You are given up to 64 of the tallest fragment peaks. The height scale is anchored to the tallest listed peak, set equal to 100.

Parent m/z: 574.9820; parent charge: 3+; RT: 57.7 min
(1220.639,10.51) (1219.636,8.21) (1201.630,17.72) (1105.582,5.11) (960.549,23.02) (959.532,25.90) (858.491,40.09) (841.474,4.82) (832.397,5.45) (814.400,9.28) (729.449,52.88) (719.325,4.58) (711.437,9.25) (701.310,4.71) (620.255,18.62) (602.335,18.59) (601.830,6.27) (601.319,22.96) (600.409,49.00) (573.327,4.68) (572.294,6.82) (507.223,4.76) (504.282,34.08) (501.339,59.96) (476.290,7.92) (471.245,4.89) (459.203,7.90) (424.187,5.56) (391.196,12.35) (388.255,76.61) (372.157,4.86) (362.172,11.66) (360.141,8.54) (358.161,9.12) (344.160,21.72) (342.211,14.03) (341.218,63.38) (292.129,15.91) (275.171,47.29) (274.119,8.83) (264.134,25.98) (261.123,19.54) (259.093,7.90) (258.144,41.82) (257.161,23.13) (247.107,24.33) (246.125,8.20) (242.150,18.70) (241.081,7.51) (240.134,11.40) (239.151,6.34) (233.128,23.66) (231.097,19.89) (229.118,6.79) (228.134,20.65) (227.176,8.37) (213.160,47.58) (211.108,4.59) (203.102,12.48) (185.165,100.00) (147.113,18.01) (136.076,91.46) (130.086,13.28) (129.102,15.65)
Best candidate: IVQYPYTEEVIIQK - 99%
Mods: none | Elemental formula: C81H127N17O24 | Calculated monoisotopic mass: 1721.9240 Da | Mass error: +0.1 ppm | Cleavages seen: 11 of 13 | Protein: ARP5 protein (SMACR_00961, A0A8S8ZTG8) | Protein positions: 293-306 | Organism: Sordaria macrospora | Observed mass: 1721.924 Da
Fragment assignments: 129.10 y(1)-H2O, 130.09 y(1)-NH3, 136.08 imm. Y, 147.11 y(1), 185.17 a(2), 203.10 int. TE-CO, 211.11 int. EV-H2O, 213.16 b(2), 227.18 int. II, 228.13 int. VQ, 229.12 int. EV, 231.10 int. TE, 233.13 int. YP-CO, 241.08 int. EE-H2O, 242.15 int. IQ, 257.16 y(2)-H2O, 258.14 y(2)-NH3, 259.09 int. EE, 261.12 int. YP, 264.13 int. QY-CO, 275.17 y(2), 292.13 int. QY, 341.22 b(3), 344.16 int. PYT-H2O, 358.16 int. EEV, 360.14 int. TEE, 362.17 int. PYT, 388.26 y(3), 391.20 int. VQY, 424.19 int. YPY, 471.25 int. EEVI, 476.29 a(4), 501.34 y(4), 504.28 b(4), 600.41 y(5), 620.26 int. PYTEE, 711.44 y(6)-H2O, 719.33 int. PYTEEV, 729.45 y(6), 841.47 y(7)-NH3, 858.49 y(7), 959.53 y(8), 1105.58 y(9)-NH3

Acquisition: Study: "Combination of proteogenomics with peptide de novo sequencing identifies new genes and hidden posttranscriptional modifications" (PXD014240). Sampled organism(s): Sordaria macrospora. Conditions of this sample: strain: R19027 (wild type); genotype: wild type; genome: PRJNA391581; material: mycelium; time: 7 days; medium: BMM liquid medium; method: trypsin digestion, pH 8. Cleavage enzyme: trypsin.